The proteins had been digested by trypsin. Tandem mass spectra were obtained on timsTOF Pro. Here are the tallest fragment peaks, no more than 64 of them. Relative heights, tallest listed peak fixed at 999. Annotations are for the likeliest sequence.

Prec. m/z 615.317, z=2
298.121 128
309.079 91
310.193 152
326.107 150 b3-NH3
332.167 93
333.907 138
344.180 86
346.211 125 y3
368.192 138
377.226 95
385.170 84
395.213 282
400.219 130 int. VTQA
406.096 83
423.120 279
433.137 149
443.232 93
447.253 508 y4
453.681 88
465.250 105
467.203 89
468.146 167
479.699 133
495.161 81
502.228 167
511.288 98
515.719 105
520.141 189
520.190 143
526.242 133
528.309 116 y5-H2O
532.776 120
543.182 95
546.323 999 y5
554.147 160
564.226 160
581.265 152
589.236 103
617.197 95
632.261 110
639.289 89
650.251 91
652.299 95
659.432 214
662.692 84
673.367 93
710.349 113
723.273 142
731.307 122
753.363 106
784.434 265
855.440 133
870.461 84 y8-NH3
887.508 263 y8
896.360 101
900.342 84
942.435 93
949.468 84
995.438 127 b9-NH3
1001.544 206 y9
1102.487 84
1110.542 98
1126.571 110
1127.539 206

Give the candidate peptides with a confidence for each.
1. NNNNNIVTQAK	near certain

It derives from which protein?
Plasma kallikrein-like (LOC116066932, A0A8C9Y1Z2, Sander lucioperca), residues 272 to 282.